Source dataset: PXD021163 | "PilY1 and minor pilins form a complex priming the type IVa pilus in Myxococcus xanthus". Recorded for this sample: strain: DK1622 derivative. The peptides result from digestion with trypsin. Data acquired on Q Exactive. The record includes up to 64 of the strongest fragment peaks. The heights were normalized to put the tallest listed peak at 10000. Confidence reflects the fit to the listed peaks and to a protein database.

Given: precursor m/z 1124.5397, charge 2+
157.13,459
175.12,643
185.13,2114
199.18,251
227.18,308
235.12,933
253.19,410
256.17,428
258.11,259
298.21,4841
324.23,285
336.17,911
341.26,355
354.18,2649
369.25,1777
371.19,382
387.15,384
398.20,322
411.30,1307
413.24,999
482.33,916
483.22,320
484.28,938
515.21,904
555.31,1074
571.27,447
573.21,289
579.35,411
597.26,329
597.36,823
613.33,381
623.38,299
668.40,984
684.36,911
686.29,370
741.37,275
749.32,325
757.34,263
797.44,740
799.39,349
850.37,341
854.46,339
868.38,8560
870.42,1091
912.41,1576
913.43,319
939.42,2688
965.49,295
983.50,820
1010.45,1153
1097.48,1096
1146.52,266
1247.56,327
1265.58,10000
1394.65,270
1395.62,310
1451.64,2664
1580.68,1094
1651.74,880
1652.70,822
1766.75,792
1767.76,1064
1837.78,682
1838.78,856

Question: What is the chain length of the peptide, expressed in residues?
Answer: It has 24 residues.

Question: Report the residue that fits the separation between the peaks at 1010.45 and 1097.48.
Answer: The residue mass of serine (S) is 87.03, which matches the gap of 87.03.

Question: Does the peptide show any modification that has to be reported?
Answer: None to report.

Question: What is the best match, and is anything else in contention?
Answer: ALLLADAEGEPASAAPSSGGEPHT
Confidence: 0.99

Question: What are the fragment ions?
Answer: a2 157.13, b2 185.13, internal LL-CO 199.18, internal LL 227.18, internal PH 235.12, internal ADA 258.11, b3 298.21, y3-H2O 336.17, y3 354.18, internal LADA 371.19, internal ADAE 387.15, internal PASAA 398.20, b4 411.30, internal LLAD 413.24, b5 482.33, y4 483.22, internal PSSGGE 515.21, b6-H2O 579.35, y6 597.26, b6 597.36, b7 668.40, b8 797.44, y9-H2O 850.37, b9 854.46, y9 868.38, y10 939.42, b10-H2O 965.49, b10 983.50, y11 1010.45, y12 1097.48, y14-H2O 1247.56, y14 1265.58, y16 1451.64, y17 1580.68, y19 1766.75, y19 M+1 1767.76, y20 1837.78, y20 M+1 1838.78